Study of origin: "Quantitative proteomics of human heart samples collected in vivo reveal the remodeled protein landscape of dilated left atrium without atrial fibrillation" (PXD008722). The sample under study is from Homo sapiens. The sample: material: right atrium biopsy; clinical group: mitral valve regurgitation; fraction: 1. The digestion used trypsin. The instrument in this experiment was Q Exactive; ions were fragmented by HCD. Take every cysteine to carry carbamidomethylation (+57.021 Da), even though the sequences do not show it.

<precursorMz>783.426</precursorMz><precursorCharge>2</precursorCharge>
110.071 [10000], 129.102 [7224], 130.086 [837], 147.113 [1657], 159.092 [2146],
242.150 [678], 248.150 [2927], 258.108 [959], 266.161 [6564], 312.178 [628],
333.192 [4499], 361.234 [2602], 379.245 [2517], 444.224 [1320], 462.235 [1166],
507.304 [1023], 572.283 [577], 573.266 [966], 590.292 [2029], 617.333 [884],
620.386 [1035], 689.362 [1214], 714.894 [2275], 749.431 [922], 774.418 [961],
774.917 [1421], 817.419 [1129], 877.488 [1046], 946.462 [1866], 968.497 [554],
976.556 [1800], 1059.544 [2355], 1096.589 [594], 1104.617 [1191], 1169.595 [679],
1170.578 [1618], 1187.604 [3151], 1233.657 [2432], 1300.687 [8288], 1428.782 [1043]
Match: HKIQLEQVQEWK
Conf.: secure
Molecular formula: C71H112N20O20
Calculated monoisotopic mass: 1564.8362 Da
Explained intensity: 98%
Protein match: Dynactin subunit 1 (DCTN1, Q14203)
Neutral mass: 1564.837 Da
Annotation:
110.071 [10000] [H immonium], 129.102 [7224] [y1-18], 130.086 [837] [y1-17], 147.113 [1657] [y1], 159.092 [2146] [W immonium],
242.150 [678] [internal IQ], 248.150 [2927] [b2-18], 258.108 [959] [internal EQ], 266.161 [6564] [b2], 312.178 [628] [?],
333.192 [4499] [y2], 361.234 [2602] [b3-18], 379.245 [2517] [b3], 444.224 [1320] [y3-18], 462.235 [1166] [y3],
507.304 [1023] [b4], 572.283 [577] [y4-18], 573.266 [966] [y4-17], 590.292 [2029] [y4], 617.333 [884] [b10(2+)],
620.386 [1035] [b5], 689.362 [1214] [y5], 714.894 [2275] [y11(2+)], 749.431 [922] [b6], 774.418 [961] [precursor-18(2+)],
774.917 [1421] [precursor-17(2+)], 817.419 [1129] [y6], 877.488 [1046] [b7], 946.462 [1866] [y7], 968.497 [554] [?],
976.556 [1800] [b8], 1059.544 [2355] [y8], 1096.589 [594] [?], 1104.617 [1191] [b9], 1169.595 [679] [y9-18],
1170.578 [1618] [y9-17], 1187.604 [3151] [y9], 1233.657 [2432] [b10], 1300.687 [8288] [y10], 1428.782 [1043] [y11]